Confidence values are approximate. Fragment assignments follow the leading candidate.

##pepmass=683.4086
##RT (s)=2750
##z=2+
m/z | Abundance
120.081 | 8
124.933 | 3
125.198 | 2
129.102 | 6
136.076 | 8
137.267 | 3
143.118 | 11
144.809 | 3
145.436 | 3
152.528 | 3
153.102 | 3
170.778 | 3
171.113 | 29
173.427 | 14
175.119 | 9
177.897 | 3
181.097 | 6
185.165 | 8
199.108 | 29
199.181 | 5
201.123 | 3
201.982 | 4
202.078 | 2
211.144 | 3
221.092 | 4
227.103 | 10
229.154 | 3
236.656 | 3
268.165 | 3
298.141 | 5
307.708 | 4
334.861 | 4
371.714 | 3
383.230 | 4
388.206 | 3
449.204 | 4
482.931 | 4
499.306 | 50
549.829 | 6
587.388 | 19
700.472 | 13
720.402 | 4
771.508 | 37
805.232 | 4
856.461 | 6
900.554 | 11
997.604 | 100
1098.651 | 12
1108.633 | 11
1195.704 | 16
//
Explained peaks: a2+ at 143.12, b2-H2O+ at 153.10, b2+ at 171.11, y1+ at 175.12, PT-H2O internal at 181.10, PT internal at 199.11, LS internal at 201.12, LP internal at 211.14, PE internal at 227.10, b3+ at 268.17, PEA internal at 298.14, y9++ at 499.31, y10++ at 549.83, y5+ at 587.39, y6+ at 700.47, y7+ at 771.51, y8+ at 900.55, y9+ at 997.60, y10+ at 1098.65, y11+ at 1195.70
Candidate: GLPTPEALSIVLR
Conf.: confident, 99%
Not ruled out: none found
Mods: none; Calculated mass: 1364.8028 Da; Precursor error: -0.1 ppm; Intensity explained: 73%; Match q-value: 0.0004; From protein: Ubiquitin-like domain-containing protein (BVRB_008240, A0A0J8DX51); Residues: 243-255; Measured neutral mass: 1364.803 Da

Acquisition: The enzyme used for digestion was trypsin. MS/MS on Orbitrap Fusion, fragmentation by HCD.